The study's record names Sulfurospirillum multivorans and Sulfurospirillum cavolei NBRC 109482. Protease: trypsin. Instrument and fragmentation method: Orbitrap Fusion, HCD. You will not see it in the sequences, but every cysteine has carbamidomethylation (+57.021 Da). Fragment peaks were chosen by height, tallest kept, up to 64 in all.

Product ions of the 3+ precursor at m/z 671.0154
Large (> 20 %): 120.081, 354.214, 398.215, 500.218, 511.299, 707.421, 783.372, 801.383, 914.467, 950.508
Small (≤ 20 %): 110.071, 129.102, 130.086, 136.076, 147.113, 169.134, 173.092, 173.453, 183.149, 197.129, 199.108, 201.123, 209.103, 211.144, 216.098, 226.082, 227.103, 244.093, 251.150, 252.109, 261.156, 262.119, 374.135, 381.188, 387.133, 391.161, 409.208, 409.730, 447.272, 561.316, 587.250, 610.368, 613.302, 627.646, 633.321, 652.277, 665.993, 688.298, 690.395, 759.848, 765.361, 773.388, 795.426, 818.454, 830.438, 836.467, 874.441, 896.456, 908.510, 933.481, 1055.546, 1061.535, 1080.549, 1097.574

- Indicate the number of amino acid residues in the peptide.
  17 amino acid residues.

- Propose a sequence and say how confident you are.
  IPECISTLFNEPVIHNK
Probability: 98%

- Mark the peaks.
  147.113 = y1, 261.156 = y2, 398.215 = y3, 511.299 = y4, 610.368 = y5, 707.421 = y6, 354.214 = y6++, 836.467 = y7, 950.508 = y8, 1097.574 = y9, 633.321 = y16+++, 211.144 = b2, 500.218 = b4, 613.302 = b5, 801.383 = b7, 914.467 = b8, 1061.535 = b9, 129.102 = y1-H2O, 130.086 = y1-NH3, 381.188 = y3-NH3, 690.395 = y6-NH3, 818.454 = y7-H2O, 409.730 = y7-H2O++, 933.481 = y8-NH3, 1080.549 = y9-NH3, 783.372 = b7-H2O, 896.456 = b8-H2O, 183.149 = a2, 773.388 = a7, 169.134 = internal PV-CO, 197.129 = internal PV, 199.108 = internal PE-CO, 201.123 = internal IS, 216.098 = internal NE-CO, 226.082 = internal NE-H2O, 227.103 = internal PE, 244.093 = internal NE, 251.150 = internal IH, 252.109 = internal HN, 262.119 = internal FN, 387.133 = internal PEC, 391.161 = internal FNE, 447.272 = internal PVIH, 561.316 = internal PVIHN, 587.250 = internal PECIS, 688.298 = internal PECIST, 110.071 = imm H, 120.081 = imm F